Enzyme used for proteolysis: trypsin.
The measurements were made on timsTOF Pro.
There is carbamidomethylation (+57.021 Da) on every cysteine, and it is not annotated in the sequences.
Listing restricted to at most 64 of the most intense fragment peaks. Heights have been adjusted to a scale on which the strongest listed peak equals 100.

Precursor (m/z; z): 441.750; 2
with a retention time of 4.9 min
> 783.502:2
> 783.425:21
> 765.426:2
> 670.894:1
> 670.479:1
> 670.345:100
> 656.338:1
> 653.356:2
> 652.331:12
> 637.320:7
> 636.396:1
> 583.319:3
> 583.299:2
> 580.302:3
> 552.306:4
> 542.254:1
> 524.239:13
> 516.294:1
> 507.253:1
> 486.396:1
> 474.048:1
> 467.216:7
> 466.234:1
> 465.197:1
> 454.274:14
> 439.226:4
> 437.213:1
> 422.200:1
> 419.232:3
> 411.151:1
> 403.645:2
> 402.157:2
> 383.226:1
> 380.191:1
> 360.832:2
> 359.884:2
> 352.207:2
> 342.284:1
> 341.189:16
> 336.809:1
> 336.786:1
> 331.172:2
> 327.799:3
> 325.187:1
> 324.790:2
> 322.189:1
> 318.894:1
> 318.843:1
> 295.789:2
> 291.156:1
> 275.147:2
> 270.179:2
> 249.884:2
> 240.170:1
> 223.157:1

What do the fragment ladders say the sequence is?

The precursor at m/z 441.750 with charge 2+ has a neutral mass of 881.485 Da.

The y ladder begins at 19.018 (water plus a proton) and is read from the C-terminus:
y 341.189: +322.171 = a gap (residues unknown)
y 454.274: +113.085 = L/I
y 583.319: +129.045 = E
y 670.345: +87.026 = S
y 783.425: +113.080 = L/I
MH+ exceeds the last y ion by 99.07, corresponding to V

The steps fix VLSEL(322.171 Da), where a mass stands for residues that they leave open. Read L as L or I.

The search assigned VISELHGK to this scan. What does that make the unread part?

Gap 322.171 -> HGK (322.175)
The peptide's calculated mass is 881.497 Da.

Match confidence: 99%
Fragment annotation:
  670.345 y6
  783.425 y7
  341.189 y3
  454.274 y4
  652.331 y6-H2O
  583.319 y5
  765.426 y7-H2O
  380.191 internal ELH
  437.213 internal ELHG